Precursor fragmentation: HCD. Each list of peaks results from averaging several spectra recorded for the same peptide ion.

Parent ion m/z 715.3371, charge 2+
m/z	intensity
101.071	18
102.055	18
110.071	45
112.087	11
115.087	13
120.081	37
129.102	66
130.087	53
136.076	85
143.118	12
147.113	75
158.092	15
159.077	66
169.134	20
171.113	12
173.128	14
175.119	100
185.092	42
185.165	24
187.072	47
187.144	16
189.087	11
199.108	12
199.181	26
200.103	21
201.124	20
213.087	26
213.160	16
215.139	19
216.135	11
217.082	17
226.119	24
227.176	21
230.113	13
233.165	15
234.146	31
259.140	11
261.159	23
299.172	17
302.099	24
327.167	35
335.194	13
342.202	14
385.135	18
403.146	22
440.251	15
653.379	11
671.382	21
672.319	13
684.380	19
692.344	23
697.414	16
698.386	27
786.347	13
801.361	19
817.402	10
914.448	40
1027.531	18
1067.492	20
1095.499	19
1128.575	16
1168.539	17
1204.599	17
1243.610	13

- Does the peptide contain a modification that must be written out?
  Yes, it carries a sodium ion in place of a proton on E10.

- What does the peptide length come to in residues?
  The peptide has 13 residues.

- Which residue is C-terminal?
  Lysine, K.

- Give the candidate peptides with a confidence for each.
  DADTLLEVSETSK with a sodium ion in place of a proton (+21.982 Da); the site is not settled, probability 99%

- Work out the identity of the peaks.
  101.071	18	none
102.055	18	immonium E
110.071	45	none
112.087	11	none
115.087	13	none
120.081	37	none
129.102	66	y1-H2O
130.087	53	y1-NH3
136.076	85	none
143.118	12	none
147.113	75	y1
158.092	15	none
159.077	66	a2
169.134	20	none
171.113	12	none
173.128	14	none
175.119	100	none
185.092	42	none
185.165	24	none
187.072	47	b2
187.144	16	none
189.087	11	none
199.108	12	none
199.181	26	none
200.103	21	none
201.124	20	none
213.087	26	none
213.160	16	none
215.139	19	none
216.135	11	y2-H2O
217.082	17	none
226.119	24	none
227.176	21	none
230.113	13	none
233.165	15	none
234.146	31	y2
259.140	11	none
261.159	23	none
299.172	17	none
302.099	24	b3
327.167	35	none
335.194	13	y3
342.202	14	int LEV
385.135	18	b4-H2O
403.146	22	b4
440.251	15	none
653.379	11	none
671.382	21	none
672.319	13	y6
684.380	19	none
692.344	23	none
697.414	16	none
698.386	27	none
786.347	13	none
801.361	19	y7
817.402	10	none
914.448	40	y8
1027.531	18	y9
1067.492	20	none
1095.499	19	none
1128.575	16	y10
1168.539	17	none
1204.599	17	none
1243.610	13	y11

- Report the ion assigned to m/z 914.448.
  The peak at m/z 914.448 belongs to y8, i.e. the last 8 residues (LEVSETSK), charge 1+.

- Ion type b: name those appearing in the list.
  b2, b3 and b4.